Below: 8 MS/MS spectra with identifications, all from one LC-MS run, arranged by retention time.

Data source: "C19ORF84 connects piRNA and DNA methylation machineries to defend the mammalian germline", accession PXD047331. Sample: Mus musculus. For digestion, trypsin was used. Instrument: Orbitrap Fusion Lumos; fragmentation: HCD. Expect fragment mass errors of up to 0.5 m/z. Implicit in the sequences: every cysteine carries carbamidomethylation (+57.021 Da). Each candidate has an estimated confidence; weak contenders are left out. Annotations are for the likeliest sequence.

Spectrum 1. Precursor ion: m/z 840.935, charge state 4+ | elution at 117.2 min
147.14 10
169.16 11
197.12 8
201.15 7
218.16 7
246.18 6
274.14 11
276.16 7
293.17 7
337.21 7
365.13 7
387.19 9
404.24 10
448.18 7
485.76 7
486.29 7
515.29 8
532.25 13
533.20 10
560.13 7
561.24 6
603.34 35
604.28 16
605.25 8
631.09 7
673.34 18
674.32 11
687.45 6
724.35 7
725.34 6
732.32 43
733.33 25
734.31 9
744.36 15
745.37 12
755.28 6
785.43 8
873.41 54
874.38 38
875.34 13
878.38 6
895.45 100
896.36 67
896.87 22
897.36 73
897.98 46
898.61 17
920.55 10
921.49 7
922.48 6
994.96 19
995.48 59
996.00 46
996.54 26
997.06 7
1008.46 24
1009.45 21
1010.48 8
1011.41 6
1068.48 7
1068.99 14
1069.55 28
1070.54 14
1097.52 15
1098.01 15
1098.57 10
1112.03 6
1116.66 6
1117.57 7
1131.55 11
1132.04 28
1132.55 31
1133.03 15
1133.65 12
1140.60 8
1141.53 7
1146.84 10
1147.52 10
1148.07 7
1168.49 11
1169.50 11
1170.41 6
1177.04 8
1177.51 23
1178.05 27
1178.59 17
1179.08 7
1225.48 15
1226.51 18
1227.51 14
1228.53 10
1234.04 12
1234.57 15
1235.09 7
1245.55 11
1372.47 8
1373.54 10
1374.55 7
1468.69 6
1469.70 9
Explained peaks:
- y1, 147.14
- y2, 276.16
- b7(2+), 337.21
- y3-NH3, 387.19
- y3, 404.24
- y7(2+), 448.18
- b10(2+), 485.76
- y4-NH3, 515.29
- y4, 532.25
- b6, 560.13
- y5, 603.34
- y5 iso1, 604.28
- b7, 673.34
- y6, 732.32
- y6 iso1, 733.33
- b8, 744.36
- b9, 873.41
- b9 iso1, 874.38
- y7-NH3, 878.38
- y7, 895.45
- y7 iso1, 896.36
- b18(2+), 897.36
- b20(2+), 995.48
- y8, 1008.46
- b21(2+), 1068.99
- b11, 1069.55
- b11 iso1, 1070.54
- b22(2+), 1097.52
- b12, 1140.60
- b12 iso1, 1141.53
- y20(2+), 1146.84
- y9, 1168.49
- b23(2+), 1177.51
- y10, 1225.48
- b24(2+), 1234.04
- y11, 1372.47
- b15, 1468.69
Ranking:
1. KN[Deamidated]GSTAIAEPVASLQKPVPVFGCIYEAQQEK (confidence 0.95)
Calculated monoisotopic mass: 3359.7071 Da

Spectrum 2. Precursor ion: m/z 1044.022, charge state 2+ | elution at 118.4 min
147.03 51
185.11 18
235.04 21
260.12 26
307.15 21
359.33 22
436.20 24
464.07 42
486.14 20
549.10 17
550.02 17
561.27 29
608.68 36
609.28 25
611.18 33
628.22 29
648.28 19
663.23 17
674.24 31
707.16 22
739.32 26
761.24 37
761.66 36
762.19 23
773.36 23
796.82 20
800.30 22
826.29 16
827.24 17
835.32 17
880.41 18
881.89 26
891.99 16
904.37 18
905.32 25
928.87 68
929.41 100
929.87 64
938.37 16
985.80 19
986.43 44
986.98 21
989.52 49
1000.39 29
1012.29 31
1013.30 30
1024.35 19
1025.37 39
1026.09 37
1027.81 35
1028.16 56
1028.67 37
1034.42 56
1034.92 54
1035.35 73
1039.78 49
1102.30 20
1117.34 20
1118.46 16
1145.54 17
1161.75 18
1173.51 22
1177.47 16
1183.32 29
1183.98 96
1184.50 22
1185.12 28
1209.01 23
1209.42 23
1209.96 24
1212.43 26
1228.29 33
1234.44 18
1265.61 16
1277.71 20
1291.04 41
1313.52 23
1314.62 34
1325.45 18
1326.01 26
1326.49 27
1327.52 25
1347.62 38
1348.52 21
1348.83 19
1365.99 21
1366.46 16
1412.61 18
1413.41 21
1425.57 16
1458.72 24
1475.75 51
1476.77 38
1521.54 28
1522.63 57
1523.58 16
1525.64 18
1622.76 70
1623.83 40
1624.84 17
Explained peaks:
- y1, 147.03
- y2, 260.12
- y3, 359.33
- a4, 436.20
- b4, 464.07
- y5, 561.27
- b5, 611.18
- y6 or y13(2+), 674.24
- b6, 739.32
- y7, 773.36
- b7, 826.29
- y16(2+), 880.41
- y17(2+), 929.41
- y18(2+), 986.43
- b9, 1012.29
- parent-H2O(2+), 1034.42
- b11-NH3, 1183.32
- b12, 1313.52
- y13, 1347.62
- y13 iso1, 1348.52
- b13, 1412.61
- y14-NH3, 1458.72
- y14, 1475.75
- y14 iso1, 1476.77
- b14, 1525.64
- y15, 1622.76
- y15 iso1, 1623.83
Ranking:
1. DNPHFQSGETSIVISDVLK picked at isotope +1 (confidence 0.85)
Calculated monoisotopic mass: 2085.0378 Da; Protein match: Tight junction protein 1 (Tjp1, P39447); Taxon: Mus musculus

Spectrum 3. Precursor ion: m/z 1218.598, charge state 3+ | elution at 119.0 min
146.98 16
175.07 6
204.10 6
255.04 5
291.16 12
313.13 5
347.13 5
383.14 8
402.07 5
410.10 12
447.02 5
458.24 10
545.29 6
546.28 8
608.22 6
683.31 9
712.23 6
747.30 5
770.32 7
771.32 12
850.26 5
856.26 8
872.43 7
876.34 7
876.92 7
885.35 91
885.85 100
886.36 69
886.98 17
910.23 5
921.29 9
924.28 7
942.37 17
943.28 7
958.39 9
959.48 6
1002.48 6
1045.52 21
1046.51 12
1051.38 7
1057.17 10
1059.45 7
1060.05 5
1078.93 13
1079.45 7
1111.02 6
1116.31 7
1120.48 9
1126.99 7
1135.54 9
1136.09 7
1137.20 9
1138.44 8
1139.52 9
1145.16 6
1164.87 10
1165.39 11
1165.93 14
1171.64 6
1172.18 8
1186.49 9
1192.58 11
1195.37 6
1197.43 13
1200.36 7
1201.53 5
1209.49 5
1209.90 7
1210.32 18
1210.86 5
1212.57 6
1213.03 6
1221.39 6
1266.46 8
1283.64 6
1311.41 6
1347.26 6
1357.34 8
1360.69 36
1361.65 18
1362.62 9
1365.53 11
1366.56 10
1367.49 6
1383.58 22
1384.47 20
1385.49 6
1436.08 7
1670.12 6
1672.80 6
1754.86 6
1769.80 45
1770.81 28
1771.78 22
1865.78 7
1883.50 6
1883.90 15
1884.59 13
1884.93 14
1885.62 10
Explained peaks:
- y1, 175.07
- y3-H2O, 383.14
- y4, 458.24
- y5, 545.29
- y8, 770.32
- y18(2+), 885.85
- y19(2+), 921.29
- b11-H2O, 924.28
- b11, 942.37
- b11 iso1, 943.28
- y10, 958.39
- y10 iso1, 959.48
- y11, 1045.52
- y11 iso1, 1046.51
- b13-H2O, 1120.48
- y24(2+), 1135.54
- b27-H2O(2+) or y25(2+), 1186.49
- y12, 1192.58
- y29-H2O(2+), 1347.26
- y14, 1360.69
- y14 iso1, 1361.65
- b16-H2O, 1365.53
- b16-H2O iso1, 1366.56
- b16, 1383.58
- b16 iso1, 1384.47
- y17, 1672.80
- y18, 1769.80
- y18 iso1, 1770.81
- b22-H2O, 1865.78
- b22, 1883.90
Ranking:
1. APEPGSTGSASPVGSTPSTGSAPPTNPAFSSTGPASGLLR picked at isotope +1 (confidence 0.90)
Calculated monoisotopic mass: 3651.7653 Da; Protein match: FH1/FH2 domain-containing protein 1 (Fhod1, Q6P9Q4); Taxon: Mus musculus

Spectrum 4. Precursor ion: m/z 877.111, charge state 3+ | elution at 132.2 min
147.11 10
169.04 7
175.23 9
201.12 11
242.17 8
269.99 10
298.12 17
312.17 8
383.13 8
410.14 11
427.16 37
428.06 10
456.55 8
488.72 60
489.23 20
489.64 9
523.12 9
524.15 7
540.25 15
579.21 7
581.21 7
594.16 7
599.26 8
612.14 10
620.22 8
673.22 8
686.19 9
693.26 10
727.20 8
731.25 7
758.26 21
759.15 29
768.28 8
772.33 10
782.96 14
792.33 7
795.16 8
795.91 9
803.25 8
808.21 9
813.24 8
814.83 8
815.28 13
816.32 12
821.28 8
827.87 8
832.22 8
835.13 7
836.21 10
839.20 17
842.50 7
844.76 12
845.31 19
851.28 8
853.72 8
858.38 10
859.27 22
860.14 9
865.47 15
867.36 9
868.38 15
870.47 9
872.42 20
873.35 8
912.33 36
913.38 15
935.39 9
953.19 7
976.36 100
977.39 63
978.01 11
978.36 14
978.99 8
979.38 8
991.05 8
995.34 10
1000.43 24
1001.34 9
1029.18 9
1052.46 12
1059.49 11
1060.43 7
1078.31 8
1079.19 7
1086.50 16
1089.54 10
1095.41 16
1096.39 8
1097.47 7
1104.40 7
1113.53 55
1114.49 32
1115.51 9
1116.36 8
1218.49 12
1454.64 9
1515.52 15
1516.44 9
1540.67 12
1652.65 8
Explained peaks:
- y2, 312.17
- b4, 383.13
- y8(2+), 488.72
- b7-H2O, 594.16
- b7, 612.14
- y17(3+), 673.22
- a8, 731.25
- y13(2+), 758.26
- b8, 759.15
- y6, 808.21
- y14(2+), 815.28
- y23(3+), 839.20
- b9, 872.42
- b9 iso1, 873.35
- y16(2+), 935.39
- y8, 976.36
- y8 iso1, 977.39
- b10, 1000.43
- b10 iso1, 1001.34
- y18(2+), 1059.49
- y9, 1089.54
- b11-H2O or y19(2+), 1095.41
- b11, 1113.53
- b11 iso1, 1114.49
- y10, 1218.49
- y13, 1515.52
- y13 iso1, 1516.44
- b16, 1652.65
Ranking:
1. LGPDGATFLQIPAEEIPAYM[Oxidation]SVHR picked at isotope +1 (confidence 0.95)
Calculated monoisotopic mass: 2627.3054 Da; Protein match: TRPM8 channel-associated factor 1 (Tcaf1, Q8BNE1); Taxon: Mus musculus

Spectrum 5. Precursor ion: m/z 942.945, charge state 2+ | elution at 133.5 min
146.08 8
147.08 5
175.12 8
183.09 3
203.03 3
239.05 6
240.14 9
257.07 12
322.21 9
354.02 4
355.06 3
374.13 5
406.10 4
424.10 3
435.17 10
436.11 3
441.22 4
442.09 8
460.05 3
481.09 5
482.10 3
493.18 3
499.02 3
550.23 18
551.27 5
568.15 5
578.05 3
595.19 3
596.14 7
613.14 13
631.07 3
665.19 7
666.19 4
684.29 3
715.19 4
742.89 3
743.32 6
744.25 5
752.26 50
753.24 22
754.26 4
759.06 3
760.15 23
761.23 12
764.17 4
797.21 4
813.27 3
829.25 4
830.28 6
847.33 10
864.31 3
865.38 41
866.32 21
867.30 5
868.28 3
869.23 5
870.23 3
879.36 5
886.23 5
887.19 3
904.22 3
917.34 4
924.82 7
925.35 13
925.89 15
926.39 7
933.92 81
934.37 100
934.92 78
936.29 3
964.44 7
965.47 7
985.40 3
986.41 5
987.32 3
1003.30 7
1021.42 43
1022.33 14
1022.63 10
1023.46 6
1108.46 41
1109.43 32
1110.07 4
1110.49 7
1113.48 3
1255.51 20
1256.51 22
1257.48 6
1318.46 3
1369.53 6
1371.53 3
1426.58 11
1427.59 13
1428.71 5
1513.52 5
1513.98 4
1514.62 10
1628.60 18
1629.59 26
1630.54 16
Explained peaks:
- y1, 175.12
- b2-H2O, 239.05
- b2-NH3, 240.14
- b2, 257.07
- y2, 322.21
- b3-H2O, 354.02
- y3, 435.17
- y3 iso1, 436.11
- b4-H2O, 441.22
- b4-NH3, 442.09
- b5-NH3, 499.02
- y4, 550.23
- y4 iso1, 551.27
- b6-NH3, 613.14
- y5, 665.19
- y5 iso1, 666.19
- y6, 752.26
- y6 iso1, 753.24
- b7-NH3, 760.15
- b7-NH3 iso1, 761.23
- y7-H2O, 847.33
- b8, 864.31
- y7, 865.38
- y7 iso1, 866.32
- b9-NH3, 904.22
- parent-H2O(2+), 933.92
- y8, 964.44
- b10-NH3, 1003.30
- y9, 1021.42
- y9 iso1, 1022.33
- y10, 1108.46
- y10 iso1, 1109.43
- y11, 1255.51
- b13-NH3, 1318.46
- y12, 1369.53
- y13, 1426.58
- y15, 1628.60
Ranking:
1. QQN[Deamidated]SGNFSGVISDDLFR (confidence 0.98)
Calculated monoisotopic mass: 1883.8650 Da; Protein match: Cholesterol side-chain cleavage enzyme, mitochondrial (Cyp11a1, Q9QZ82); Taxon: Mus musculus

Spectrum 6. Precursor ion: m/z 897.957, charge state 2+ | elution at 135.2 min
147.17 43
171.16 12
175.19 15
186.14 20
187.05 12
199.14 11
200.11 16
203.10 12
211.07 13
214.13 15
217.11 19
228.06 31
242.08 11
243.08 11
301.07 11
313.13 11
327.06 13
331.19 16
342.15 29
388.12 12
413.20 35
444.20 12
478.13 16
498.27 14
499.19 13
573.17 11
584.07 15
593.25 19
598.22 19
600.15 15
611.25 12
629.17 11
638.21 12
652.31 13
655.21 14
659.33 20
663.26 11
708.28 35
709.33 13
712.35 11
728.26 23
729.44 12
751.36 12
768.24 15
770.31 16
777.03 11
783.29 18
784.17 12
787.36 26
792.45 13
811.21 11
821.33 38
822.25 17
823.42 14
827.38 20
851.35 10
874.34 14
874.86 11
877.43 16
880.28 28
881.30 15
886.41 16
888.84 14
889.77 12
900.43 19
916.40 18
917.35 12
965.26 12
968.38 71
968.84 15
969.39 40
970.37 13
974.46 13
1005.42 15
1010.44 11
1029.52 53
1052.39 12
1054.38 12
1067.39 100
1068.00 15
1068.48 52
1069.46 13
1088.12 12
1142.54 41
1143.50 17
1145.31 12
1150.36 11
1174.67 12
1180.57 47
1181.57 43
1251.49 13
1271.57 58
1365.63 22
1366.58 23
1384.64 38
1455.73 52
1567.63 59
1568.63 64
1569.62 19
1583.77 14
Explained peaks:
- y1, 175.19
- a2, 200.11
- b2-NH3, 211.07
- b2, 228.06
- y3, 478.13
- y4, 593.25
- b6-NH3, 598.22
- y5, 708.28
- y5 iso1, 709.33
- b7, 728.26
- b7 iso1, 729.44
- y6, 821.33
- y6 iso1, 822.25
- b8, 827.38
- parent-H2O(2+), 888.84
- y7, 968.38
- b9, 974.46
- y8, 1067.39
- y9, 1180.57
- y9 iso1, 1181.57
- y11, 1365.63
- y11 iso1, 1366.58
- y13, 1567.63
- y13 iso1, 1568.63
Ranking:
1. VQSDGQIVFIDDW[Trp->Kynurenin]IR (confidence 0.85)
Calculated monoisotopic mass: 1793.8948 Da; Protein match: ATP-dependent RNA helicase A (Dhx9, O70133); Taxon: Mus musculus

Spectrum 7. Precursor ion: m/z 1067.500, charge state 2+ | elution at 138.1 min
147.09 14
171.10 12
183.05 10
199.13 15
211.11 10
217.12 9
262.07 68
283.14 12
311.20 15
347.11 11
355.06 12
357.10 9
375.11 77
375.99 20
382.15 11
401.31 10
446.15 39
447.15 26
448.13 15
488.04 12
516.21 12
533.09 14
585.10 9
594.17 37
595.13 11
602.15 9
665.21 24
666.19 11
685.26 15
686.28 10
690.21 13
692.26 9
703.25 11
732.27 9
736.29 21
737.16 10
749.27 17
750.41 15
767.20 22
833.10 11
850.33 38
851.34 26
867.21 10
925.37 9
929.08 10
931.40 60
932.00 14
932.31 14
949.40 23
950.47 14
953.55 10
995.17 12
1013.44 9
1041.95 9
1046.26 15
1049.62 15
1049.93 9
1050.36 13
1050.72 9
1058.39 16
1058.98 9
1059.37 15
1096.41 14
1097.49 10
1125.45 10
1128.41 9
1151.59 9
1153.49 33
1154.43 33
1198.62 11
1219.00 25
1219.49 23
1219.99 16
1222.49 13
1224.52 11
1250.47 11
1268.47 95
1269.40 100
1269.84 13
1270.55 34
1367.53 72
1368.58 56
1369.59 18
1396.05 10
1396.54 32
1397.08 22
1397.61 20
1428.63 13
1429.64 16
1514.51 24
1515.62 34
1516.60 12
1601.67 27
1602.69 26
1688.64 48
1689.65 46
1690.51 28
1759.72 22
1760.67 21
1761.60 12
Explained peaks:
- y1, 147.09
- y2, 262.07
- a3, 347.11
- b3-H2O, 357.10
- b3, 375.11
- b3 iso1, 375.99
- b4, 446.15
- y4, 447.15
- b5-NH3, 516.21
- b5, 533.09
- y5, 594.17
- y5 iso1, 595.13
- b6-H2O, 602.15
- y6, 665.21
- y6 iso1, 666.19
- y7, 736.29
- y7 iso1, 737.16
- b7-H2O, 749.27
- b7, 767.20
- y8, 850.33
- y8 iso1, 851.34
- y9-H2O, 931.40
- y9, 949.40
- y9 iso1, 950.47
- parent-H2O(2+), 1058.39
- y10, 1096.41
- y10 iso1, 1097.49
- y11, 1153.49
- y12-H2O, 1250.47
- y12, 1268.47
- y13, 1367.53
- y13 iso1, 1368.58
- y14, 1514.51
- y15, 1601.67
- y15 iso1, 1602.69
- y16, 1688.64
- y16 iso1, 1689.65
- y17, 1759.72
- y17 iso1, 1760.67
Ranking:
1. M[Oxidation]NLASSFVN[Deamidated]GFVNAAFGQDK (confidence 0.95)
Calculated monoisotopic mass: 2132.9837 Da; Protein match: 26S proteasome non-ATPase regulatory subunit 2 (Psmd2, Q8VDM4); Taxon: Mus musculus

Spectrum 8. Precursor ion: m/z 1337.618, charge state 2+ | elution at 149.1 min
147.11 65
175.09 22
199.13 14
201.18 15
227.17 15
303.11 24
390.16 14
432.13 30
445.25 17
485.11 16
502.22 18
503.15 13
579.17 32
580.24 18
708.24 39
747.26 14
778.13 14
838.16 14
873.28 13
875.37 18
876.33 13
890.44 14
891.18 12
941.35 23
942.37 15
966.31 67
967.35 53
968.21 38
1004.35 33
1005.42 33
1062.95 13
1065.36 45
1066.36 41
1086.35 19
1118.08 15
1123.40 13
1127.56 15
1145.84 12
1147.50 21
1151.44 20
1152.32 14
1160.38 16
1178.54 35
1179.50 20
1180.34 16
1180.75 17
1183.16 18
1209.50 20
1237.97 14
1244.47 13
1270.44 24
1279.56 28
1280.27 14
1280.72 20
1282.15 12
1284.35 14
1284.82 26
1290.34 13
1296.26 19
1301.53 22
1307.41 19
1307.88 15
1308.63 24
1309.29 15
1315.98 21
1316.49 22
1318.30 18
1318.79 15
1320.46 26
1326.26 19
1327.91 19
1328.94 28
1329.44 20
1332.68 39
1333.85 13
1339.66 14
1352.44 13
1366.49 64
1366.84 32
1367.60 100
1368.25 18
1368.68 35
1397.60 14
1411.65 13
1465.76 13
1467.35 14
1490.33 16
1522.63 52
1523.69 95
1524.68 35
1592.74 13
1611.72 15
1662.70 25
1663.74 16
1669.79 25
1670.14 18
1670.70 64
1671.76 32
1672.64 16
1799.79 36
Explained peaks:
- y1, 175.09
- a2, 199.13
- b2, 227.17
- y2, 303.11
- y3, 432.13
- b4, 485.11
- y4, 579.17
- y5, 708.24
- b6, 747.26
- b7, 875.37
- b7 iso1, 876.33
- y7, 966.31
- b8, 1004.35
- y8, 1065.36
- a9, 1123.40
- b9, 1151.44
- b9 iso1, 1152.32
- y9, 1178.54
- y9 iso1, 1179.50
- y10, 1279.56
- b11, 1307.41
- parent-H2O(2+), 1327.91
- y11, 1366.49
- y12, 1465.76
- y13, 1522.63
- y14, 1669.79
Ranking:
1. LLEEM[Oxidation]DQEFGVSTLVEEEFEQR picked at isotope +1 (confidence 0.99)
Calculated monoisotopic mass: 2672.2163 Da; Protein match: U4/U6.U5 tri-snRNP-associated protein 1 (Sart1, Q9Z315); Taxon: Mus musculus